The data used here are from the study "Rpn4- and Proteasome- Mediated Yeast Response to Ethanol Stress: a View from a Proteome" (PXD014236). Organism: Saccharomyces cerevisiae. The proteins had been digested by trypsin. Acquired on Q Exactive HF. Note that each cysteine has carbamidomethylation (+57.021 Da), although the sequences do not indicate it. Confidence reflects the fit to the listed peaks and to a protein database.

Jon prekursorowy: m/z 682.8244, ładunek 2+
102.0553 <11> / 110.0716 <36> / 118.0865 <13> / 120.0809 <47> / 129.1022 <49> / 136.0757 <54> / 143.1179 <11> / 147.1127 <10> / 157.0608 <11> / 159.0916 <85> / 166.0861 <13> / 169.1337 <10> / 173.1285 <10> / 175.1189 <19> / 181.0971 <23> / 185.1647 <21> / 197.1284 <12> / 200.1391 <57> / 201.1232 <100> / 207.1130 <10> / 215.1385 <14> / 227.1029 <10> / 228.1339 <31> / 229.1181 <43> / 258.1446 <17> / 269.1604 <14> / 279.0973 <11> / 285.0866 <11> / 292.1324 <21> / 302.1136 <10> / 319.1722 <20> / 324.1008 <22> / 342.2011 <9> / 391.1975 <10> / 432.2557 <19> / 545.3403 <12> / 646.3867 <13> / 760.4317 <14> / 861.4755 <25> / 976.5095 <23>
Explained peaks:
mz,ion
159.0916,imm(W)
175.1189,y1
258.1446,int. IGS
319.1722,y3
432.2557,y4
545.3403,y5
646.3867,y6
760.4317,y7
861.4755,y8
976.5095,y9
Proposed sequence: SDWDTNTIIGSR (firm, 99%)
PTMs: none | Chemical formula: C57H89N17O22 | Theoretical neutral mass: 1363.6368 Da | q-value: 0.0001 | Taxon: Saccharomyces cerevisiae